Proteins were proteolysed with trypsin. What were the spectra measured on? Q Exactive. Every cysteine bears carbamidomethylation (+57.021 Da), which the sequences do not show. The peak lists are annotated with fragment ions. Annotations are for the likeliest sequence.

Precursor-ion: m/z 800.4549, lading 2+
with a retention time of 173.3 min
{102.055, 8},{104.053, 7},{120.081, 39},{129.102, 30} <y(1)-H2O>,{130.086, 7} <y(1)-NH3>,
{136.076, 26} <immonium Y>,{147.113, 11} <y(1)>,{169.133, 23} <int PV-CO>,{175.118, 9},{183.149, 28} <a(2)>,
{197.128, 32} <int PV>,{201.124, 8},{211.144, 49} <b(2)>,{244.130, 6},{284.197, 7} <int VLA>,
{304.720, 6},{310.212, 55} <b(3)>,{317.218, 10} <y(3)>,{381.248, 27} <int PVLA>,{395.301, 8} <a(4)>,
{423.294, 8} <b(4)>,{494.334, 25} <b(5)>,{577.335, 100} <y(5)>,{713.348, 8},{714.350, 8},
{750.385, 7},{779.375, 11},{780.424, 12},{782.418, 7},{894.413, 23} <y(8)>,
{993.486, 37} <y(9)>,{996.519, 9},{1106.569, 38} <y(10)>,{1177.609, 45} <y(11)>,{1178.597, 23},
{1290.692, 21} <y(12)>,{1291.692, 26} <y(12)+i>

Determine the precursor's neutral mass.
The neutral mass is 1598.895 Da, from (m/z − 1.00728) × 2.

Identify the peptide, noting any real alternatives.
* LPVLALVDSDPYGLK, probability 99%

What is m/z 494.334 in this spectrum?
m/z 494.334 represents b(5), namely the first 5 residues (LPVLA), charge 1+.

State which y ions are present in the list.
y1, y3, y5, y8, y9, y10, y11 and y12.

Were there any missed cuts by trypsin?
The peptide contains none.